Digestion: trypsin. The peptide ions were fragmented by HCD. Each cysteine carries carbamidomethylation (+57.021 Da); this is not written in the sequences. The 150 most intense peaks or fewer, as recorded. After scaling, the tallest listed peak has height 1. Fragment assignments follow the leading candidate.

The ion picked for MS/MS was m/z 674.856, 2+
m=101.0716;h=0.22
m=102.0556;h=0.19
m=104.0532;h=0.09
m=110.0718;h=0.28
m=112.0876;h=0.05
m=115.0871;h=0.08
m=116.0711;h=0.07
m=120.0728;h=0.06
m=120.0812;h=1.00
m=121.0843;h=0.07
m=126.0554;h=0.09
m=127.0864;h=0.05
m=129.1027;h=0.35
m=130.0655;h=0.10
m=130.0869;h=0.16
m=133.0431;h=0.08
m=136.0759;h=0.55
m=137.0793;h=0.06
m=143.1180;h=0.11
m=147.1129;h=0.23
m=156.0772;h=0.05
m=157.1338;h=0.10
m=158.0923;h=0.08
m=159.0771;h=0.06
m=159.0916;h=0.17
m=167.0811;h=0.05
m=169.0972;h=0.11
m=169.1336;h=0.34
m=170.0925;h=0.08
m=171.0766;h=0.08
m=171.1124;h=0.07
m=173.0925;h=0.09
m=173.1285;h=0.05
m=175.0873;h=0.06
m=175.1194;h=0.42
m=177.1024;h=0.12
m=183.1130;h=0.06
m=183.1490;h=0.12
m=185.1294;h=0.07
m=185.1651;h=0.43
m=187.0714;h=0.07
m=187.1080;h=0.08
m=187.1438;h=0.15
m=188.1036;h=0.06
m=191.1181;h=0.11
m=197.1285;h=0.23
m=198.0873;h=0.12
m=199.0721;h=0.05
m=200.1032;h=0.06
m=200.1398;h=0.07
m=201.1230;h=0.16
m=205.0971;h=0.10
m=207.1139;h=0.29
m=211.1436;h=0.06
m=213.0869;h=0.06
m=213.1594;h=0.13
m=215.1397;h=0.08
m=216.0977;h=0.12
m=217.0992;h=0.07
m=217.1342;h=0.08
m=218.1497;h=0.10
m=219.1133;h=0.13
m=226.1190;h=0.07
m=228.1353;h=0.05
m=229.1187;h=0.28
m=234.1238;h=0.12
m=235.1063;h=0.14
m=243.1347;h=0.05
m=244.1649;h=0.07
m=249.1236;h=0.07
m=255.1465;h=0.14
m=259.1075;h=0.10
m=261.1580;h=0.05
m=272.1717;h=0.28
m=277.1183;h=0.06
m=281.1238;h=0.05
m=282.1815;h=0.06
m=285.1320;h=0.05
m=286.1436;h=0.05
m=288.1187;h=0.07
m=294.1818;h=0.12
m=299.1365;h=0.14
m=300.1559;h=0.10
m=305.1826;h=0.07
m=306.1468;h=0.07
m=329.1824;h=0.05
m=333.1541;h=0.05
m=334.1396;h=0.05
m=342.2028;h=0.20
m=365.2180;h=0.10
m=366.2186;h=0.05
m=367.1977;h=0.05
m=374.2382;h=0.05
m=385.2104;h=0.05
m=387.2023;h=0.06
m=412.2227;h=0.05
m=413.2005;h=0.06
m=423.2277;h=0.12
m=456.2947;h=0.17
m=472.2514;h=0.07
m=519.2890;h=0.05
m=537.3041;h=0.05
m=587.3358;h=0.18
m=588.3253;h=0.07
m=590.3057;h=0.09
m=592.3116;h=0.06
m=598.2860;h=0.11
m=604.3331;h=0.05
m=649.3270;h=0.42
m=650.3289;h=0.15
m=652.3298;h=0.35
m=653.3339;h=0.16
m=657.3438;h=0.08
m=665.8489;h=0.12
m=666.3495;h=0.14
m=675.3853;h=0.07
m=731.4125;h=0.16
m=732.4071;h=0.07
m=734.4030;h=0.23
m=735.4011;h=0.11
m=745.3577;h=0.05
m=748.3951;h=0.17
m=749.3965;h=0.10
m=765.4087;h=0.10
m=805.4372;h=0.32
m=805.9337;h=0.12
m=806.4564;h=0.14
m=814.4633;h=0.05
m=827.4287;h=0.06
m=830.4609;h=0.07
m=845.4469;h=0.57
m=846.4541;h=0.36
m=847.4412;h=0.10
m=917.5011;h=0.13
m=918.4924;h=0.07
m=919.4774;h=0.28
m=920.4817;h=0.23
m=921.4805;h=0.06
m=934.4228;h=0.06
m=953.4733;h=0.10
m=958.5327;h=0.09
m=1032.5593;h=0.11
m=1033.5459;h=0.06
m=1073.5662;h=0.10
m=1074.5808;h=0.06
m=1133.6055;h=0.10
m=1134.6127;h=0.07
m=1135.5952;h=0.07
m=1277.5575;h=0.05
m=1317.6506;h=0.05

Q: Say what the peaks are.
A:
y1 175.1194
y2 272.1717
y4 456.2947
y5 587.3358
y6 734.4030
y7 805.4372
y8 919.4774
y9 1032.5593
y10 1133.6055
b2 216.0977
y1-17 158.0923
y2-17 255.1465
b2-18 198.0873
b2-17 199.0721
b3-18 299.1365
b4-18 412.2227
b4-17 413.2005
b6-17 598.2860
b7-17 745.3577
a1 101.0716
a2 188.1036
precursor-18^2 665.8489
precursor-17^2 666.3495
int. ALP 282.1815
int. TLN 329.1824
int. NAF 333.1541
imm M 104.0532
imm R-17 112.0876
imm F 120.0812
imm F 13C 121.0843
y6 13C 735.4011
y8 13C 920.4817
y8 13C2 921.4805
y10 13C 1134.6127

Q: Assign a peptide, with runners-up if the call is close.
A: QSTLNAFMALPR
Assignment confidence: high

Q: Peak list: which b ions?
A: b2.

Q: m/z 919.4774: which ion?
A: The identity of the m/z 919.4774 peak is y8: the last 8 residues (NAFMALPR), charge 1+.

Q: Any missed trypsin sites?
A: Count: 0.

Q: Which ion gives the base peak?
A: m/z 120.0812 is assigned as imm F, that is, the immonium ion of phenylalanine.